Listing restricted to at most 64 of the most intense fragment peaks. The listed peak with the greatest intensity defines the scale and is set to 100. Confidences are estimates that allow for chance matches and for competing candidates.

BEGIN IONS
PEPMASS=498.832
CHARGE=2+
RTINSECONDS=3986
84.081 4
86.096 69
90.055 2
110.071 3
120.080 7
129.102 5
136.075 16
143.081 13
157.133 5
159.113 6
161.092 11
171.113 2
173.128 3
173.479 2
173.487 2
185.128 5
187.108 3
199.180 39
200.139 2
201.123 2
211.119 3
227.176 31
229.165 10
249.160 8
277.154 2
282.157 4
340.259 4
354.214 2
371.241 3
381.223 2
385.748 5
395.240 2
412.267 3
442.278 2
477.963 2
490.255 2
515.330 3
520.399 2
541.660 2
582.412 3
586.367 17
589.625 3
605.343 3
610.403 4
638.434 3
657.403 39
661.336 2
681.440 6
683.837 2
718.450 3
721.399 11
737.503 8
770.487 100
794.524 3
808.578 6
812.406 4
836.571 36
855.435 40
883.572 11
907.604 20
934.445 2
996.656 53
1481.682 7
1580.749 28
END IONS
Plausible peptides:
1. LLLAARVVAA (99%)
Calculated monoisotopic mass: 995.6492 Da; Intensity explained: 68%; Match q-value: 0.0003; Order not shown by the fragments: none
Identified fragments:
y8	770.49
imm. L/I	86.10
prec	996.66
y7	657.40
a2	199.18
b8	836.57
b2	227.18
b9	907.60
y6	586.37
y2-H2O	143.08
y9	883.57
y2	161.09
b7	737.50
a8	808.58
y8++	385.75
LA internal	185.13
LA-CO internal	157.13
b3	340.26
LAAR internal	412.27
b6	638.43
y5	515.33
VA internal	171.11
y1	90.06

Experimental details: This one is from Homo sapiens. Conditions of this sample: run type: fraction series; strain: SK-N-MC expressing HLA-A*02:01; material: cells; health: Ewing sarcoma; treatment: untreated; extract: HLA class I peptides (bb7.2 immunoprecipitation); fraction: 5. No protease digestion was performed before the peptides were measured. Mass spectrometer: Orbitrap Fusion.